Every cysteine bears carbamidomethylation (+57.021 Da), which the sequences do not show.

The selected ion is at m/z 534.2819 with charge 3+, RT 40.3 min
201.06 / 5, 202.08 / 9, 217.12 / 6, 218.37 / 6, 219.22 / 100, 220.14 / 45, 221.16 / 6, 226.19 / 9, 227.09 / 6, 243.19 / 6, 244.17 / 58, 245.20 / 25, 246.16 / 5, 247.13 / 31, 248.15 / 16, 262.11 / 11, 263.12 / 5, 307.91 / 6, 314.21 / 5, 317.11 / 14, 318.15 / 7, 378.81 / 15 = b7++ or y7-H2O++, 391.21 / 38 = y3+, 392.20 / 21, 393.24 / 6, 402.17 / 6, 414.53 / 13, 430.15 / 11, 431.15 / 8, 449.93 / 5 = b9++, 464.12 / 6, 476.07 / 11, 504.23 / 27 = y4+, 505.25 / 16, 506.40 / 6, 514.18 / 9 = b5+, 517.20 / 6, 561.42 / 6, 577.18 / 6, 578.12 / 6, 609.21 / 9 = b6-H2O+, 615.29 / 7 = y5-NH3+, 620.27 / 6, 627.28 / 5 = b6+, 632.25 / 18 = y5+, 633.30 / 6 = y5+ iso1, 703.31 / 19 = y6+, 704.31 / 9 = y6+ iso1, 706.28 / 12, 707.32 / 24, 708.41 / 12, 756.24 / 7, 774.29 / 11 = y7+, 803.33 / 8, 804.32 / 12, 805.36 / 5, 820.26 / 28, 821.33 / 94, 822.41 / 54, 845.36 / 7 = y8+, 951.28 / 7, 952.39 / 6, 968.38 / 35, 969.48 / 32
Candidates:
1. QVNTALEAAAQLSER (99%)
Modified residues: none
Chemical formula: C66H113N21O25
Matched intensity: 18%
From protein: Acetoin:2,6-dichlorophenolindophenol oxidoreductase subunit beta (acoB, O34591)
Organism: Bacillus subtilis
Order not shown by the fragments: Q1-A5, S13-R15

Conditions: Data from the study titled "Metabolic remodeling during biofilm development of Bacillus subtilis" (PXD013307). The sample material stems from Bacillus subtilis subsp. subtilis NCIB 3610 = ATCC 6051 = DSM 10. Sample conditions: strain: NCIB 3610; material: pellicle biofilm cells; time: 28 h. Peptides were generated by digestion with trypsin. Fragmentation mode: HCD. MS2 resolution: low (0.5 m/z tolerance).